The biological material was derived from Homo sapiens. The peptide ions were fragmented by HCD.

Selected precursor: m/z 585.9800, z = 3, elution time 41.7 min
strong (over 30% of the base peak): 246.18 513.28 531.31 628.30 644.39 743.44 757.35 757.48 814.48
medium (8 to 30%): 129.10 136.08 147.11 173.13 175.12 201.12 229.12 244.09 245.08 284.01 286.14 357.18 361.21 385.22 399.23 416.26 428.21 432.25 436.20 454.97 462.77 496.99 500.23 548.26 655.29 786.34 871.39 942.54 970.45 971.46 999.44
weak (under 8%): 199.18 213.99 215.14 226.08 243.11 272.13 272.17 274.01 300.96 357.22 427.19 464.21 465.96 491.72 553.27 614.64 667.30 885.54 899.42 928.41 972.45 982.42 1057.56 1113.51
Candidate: RDIQDENQLLVADVK - secure, 99%
Modifications: none
Theoretical neutral mass: 1754.9163 Da
Precursor mass error: +1.1 ppm
Protein match: Syntaxin-11 (STX11, O75558)
Protein's organism: Homo sapiens
Order taken from the database: R1-D2
Annotation: 129.10 is y1-H2O+ | 147.11 is y1+ | 201.12 is internal-DI-CO | 229.12 is internal-DI | 243.11 is internal-NQ | 244.09 is internal-QD | 245.08 is internal-DE | 246.18 is y2+ | 272.13 is b2+ | 286.14 is internal-VAD | 357.18 is internal-DIQ | 361.21 is y3+ | 385.22 is b3+ | 399.23 is internal-LVAD | 427.19 is b7-H2O++ | 432.25 is y4+ | 436.20 is b7++ | 491.72 is b8-NH3++ | 500.23 is b8++ | 513.28 is b4+ | 531.31 is y5+ | 548.26 is b9-NH3++ | 628.30 is b5+ | 644.39 is y6+ | 757.35 is b6+ | 757.48 is y7+ | 871.39 is b7+ | 885.54 is y8+ | 971.46 is a8+ | 982.42 is b8-NH3+ | 999.44 is b8+